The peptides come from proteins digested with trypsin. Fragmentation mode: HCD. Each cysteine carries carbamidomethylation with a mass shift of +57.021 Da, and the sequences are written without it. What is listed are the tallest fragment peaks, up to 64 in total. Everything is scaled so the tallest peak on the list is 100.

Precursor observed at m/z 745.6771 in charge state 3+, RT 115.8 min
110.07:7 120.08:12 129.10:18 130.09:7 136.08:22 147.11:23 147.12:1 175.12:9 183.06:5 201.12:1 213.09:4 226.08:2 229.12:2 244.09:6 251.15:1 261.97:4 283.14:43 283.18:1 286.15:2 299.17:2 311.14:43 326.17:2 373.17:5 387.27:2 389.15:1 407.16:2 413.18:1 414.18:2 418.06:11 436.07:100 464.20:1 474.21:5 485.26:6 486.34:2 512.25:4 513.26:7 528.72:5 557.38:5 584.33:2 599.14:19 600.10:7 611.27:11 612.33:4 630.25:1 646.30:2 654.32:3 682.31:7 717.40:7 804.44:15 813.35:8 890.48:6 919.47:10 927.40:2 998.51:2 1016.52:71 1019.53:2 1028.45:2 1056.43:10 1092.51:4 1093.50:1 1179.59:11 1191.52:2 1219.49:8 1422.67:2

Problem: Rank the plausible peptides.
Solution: DRMAHAMNEYPDSCAVLVR
Assignment confidence: 99%
Alternatives: none

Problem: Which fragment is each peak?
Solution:
mz,ion
175.12,y1
387.27,y3
486.34,y4
557.38,y5
717.40,y6
804.44,y7
919.47,y8
1016.52,y9
1179.59,y10
1422.67,y12
474.21,b4
611.27,b5
682.31,b6
813.35,b7
927.40,b8
464.20,b8++
1056.43,b9
528.72,b9++
1219.49,b10
998.51,y9-H2O
646.30,y11-NH3++
654.32,a6
1028.45,a9
389.15,int NEY-H2O
407.16,int NEY
630.25,int PDSCAV
110.07,immonium H
136.08,immonium Y

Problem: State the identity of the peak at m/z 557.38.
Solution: m/z: 557.38 | Ion: y5 | Description: the last 5 residues (AVLVR), charge 1+

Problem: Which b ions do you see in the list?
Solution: b4, b5, b6, b7, b8, b9 and b10.

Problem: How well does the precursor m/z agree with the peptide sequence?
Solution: Theory gives m/z 745.6750; the error is then +2.9 ppm.

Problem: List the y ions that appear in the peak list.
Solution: y1, y3, y4, y5, y6, y7, y8, y9, y10 and y12.